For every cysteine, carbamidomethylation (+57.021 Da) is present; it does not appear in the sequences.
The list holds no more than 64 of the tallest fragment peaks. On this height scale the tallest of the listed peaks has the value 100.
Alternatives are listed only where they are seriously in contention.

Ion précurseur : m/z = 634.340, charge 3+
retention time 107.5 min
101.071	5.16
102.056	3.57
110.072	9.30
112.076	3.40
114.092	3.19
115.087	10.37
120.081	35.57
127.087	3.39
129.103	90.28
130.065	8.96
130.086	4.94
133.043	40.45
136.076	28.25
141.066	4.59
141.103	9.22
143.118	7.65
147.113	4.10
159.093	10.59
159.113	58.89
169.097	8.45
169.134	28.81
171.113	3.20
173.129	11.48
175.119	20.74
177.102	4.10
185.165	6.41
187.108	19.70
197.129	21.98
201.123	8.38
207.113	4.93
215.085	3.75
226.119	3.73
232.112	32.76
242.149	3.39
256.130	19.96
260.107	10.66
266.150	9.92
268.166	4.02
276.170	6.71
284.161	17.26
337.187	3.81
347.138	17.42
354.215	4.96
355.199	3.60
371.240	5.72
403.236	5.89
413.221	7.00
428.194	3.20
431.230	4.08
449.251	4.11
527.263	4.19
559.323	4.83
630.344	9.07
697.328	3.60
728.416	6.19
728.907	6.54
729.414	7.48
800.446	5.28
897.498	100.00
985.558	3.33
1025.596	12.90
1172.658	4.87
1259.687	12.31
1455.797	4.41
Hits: {"SVCVPVSFKPAVCVPVR": 0.99}
Modifications: only the fixed ones; Explained intensity: 64%
Matched peaks: 897.498: y8; 159.113: a2; 133.043: imm C(cam); 120.081: imm F; 232.112: int(VC-CO); 169.134: int(VP-CO); 197.129: int(VP); 175.119: y1; 187.108: b2; 347.138: b3; 284.161: int(PVS); 1025.596: y9; 1259.687: y11; 260.107: int(VC); 266.150: int(PVS-H2O); 630.344: y5; 169.097: b2-H2O; 143.118: int(AV-CO); 729.414: y6; 276.170: int(FK); 728.416: y13 2+; 371.240: y3; 800.446: y7; 354.215: y3-NH3; 1172.658: y10; 559.323: int(PVSFK); 1455.797: y13; 527.263: int(PAVCV); 449.251: y8 2+; 431.230: int(PVSF); 268.166: int(PAV); 171.113: int(AV); 428.194: b4-H2O

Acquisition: The sample originates from Homo sapiens. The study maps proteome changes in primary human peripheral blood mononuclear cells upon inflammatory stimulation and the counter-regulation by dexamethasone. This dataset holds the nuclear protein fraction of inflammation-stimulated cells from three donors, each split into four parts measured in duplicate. Conditions of this sample: material: peripheral blood mononuclear cells; treatment: inflammatory stimulation; extract: nuclear proteins; method: Q Exactive LC-MS/MS. Fragment ions were generated by HCD.